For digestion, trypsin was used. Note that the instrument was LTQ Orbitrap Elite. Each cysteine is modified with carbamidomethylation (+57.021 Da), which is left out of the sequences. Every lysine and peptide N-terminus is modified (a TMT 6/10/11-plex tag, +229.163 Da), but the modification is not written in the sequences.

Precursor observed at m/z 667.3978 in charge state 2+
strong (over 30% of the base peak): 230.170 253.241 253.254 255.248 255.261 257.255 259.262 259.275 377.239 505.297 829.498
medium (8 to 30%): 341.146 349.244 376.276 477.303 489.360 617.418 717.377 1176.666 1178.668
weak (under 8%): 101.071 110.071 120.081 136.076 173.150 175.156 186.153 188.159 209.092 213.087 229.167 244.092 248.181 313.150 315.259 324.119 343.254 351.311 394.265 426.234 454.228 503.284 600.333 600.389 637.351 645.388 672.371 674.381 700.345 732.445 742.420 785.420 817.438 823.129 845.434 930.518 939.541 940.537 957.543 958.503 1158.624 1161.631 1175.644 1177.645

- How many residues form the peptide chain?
  Length: 7 residues.

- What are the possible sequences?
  {"FQPDQLK": "99%"}

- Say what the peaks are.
  101.071  immonium Q
120.081  immonium F
230.170  whole tag
341.146  int(QPD)
349.244  a1+
376.276  y1+
377.239  b1+
454.228  int(PDQL)
477.303  a2+
489.360  y2+
505.297  b2+
600.389  y3-NH3+
617.418  y3+
700.345  b4-NH3+
717.377  b4+
732.445  y4+
817.438  a5+
829.498  y5+
845.434  b5+
939.541  y6-H2O+
940.537  y6-NH3+

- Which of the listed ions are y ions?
  y1, y2, y3, y4 and y5.